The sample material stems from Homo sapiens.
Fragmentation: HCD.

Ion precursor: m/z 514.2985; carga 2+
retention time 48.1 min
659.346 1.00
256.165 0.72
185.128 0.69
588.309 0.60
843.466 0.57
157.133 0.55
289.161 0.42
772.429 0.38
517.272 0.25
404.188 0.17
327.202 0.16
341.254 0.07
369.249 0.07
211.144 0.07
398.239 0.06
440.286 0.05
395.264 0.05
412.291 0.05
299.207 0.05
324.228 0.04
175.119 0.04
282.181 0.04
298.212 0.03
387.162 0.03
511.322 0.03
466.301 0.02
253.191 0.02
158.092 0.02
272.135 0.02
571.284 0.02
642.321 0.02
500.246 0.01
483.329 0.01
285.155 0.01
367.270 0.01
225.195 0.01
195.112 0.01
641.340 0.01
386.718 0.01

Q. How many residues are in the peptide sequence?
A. Residue count: 11.

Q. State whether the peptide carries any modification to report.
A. No, none.

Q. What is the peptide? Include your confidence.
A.
1) ALALAALDGGR (99%)

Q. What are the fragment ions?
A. 157.13 [a(2)], 158.09 [y(1)-NH3], 175.12 [y(1)], 185.13 [b(2)], 256.17 [b(3)], 272.14 [y(3)-NH3], 289.16 [y(3)], 298.21 [internal LAL], 327.20 [internal ALAA], 341.25 [a(4)], 369.25 [b(4)], 386.72 [y(8)(2+)], 387.16 [y(4)-NH3], 404.19 [y(4)], 412.29 [a(5)], 440.29 [b(5)], 483.33 [a(6)], 500.25 [y(5)-NH3], 511.32 [b(6)], 517.27 [y(5)], 571.28 [y(6)-NH3], 588.31 [y(6)], 641.34 [y(7)-H2O], 642.32 [y(7)-NH3], 659.35 [y(7)], 772.43 [y(8)], 843.47 [y(9)]